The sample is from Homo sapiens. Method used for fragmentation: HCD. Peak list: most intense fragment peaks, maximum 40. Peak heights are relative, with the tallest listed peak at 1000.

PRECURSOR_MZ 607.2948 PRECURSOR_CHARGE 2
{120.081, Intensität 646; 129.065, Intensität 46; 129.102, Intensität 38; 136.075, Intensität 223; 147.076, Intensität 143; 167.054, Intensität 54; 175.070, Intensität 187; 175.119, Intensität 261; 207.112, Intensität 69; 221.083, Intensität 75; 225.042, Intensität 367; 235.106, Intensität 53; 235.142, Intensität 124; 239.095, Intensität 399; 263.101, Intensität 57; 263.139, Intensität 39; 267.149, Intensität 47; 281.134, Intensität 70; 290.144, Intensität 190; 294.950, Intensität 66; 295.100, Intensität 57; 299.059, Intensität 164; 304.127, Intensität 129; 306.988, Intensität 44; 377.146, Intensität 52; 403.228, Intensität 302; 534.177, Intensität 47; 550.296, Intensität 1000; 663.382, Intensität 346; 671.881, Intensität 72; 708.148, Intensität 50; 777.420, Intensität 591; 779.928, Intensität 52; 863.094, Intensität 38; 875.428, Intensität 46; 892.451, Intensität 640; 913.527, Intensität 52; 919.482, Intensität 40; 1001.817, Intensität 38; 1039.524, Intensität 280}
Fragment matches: 120.08 (imm(F)), 147.08 (a2), 175.07 (b2), 175.12 (y1), 207.11 (SF-CO internal), 235.11 (SF internal), 263.10 (FD internal), 290.14 (y2), 304.13 (b3-H2O), 377.15 (FDN internal), 403.23 (y3), 534.18 (b5-NH3), 550.30 (y4), 663.38 (y5), 777.42 (y6), 875.43 (y7-NH3), 892.45 (y7), 1039.52 (y8)
Assignment: SSFDNLFIDR
Conf.: 99%
Not ruled out: none close
Mass error: -2.0 ppm
Matched intensity: 70%
Cleavages seen: 8 of 9
Species: Homo sapiens
Residues the ladder does not order: none